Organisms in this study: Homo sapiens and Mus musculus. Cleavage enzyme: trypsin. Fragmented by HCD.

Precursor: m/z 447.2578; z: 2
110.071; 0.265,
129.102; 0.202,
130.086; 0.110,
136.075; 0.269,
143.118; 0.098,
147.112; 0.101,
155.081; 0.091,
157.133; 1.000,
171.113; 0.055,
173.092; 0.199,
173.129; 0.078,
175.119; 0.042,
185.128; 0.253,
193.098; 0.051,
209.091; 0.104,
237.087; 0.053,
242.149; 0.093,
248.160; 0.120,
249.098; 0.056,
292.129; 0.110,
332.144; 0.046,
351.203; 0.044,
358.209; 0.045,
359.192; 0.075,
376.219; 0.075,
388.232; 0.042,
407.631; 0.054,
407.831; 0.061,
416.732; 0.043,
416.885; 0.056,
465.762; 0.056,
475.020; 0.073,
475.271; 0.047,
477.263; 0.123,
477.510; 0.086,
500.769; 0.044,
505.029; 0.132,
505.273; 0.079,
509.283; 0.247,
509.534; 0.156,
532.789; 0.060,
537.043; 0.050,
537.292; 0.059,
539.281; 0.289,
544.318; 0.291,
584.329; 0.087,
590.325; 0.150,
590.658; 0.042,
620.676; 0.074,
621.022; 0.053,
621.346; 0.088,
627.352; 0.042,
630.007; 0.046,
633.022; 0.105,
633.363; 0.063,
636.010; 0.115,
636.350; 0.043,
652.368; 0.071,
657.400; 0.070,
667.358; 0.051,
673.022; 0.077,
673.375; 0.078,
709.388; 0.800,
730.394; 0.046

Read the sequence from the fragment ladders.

Precursor m/z 447.2578, charge 2+, neutral mass 892.501 Da.

In the y series, reading runs from the C-terminus and begins at water plus a proton (19.018):
y1 147.112: +128.094 = K
y2 248.160: +101.048 = T
y3 376.219: +128.059 = Q
y4 539.281: +163.062 = Y
y5 652.368: +113.087 = L/I
y6 709.388: +57.020 = G
Subtract the last y ion from the whole peptide (MH+): 184.12 = possibly A + L/I

b ions read from the N-terminal end; the starting point is a proton (1.007):
b2 185.128: +184.121 = possibly A + L/I
b3 242.149: +57.021 = G

Combined: <gap 184.121>GLYQTK. These steps give only the mass of each gap. Each L may be isoleucine.

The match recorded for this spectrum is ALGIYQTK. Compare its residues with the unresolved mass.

- AL: calculated 184.121, observed 184.121
The peptide's calculated mass is 892.502 Da.

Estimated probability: 0.99
Ion assignments: 147.11 is y1; 248.16 is y2; 376.22 is y3; 539.28 is y4; 652.37 is y5; 709.39 is y6; 185.13 is b2; 242.15 is b3; 129.10 is y1-H2O; 130.09 is y1-NH3; 358.21 is y3-H2O; 359.19 is y3-NH3; 157.13 is a2; 143.12 is internal LG-CO; 171.11 is internal LG; 292.13 is internal YQ; 136.08 is Y immonium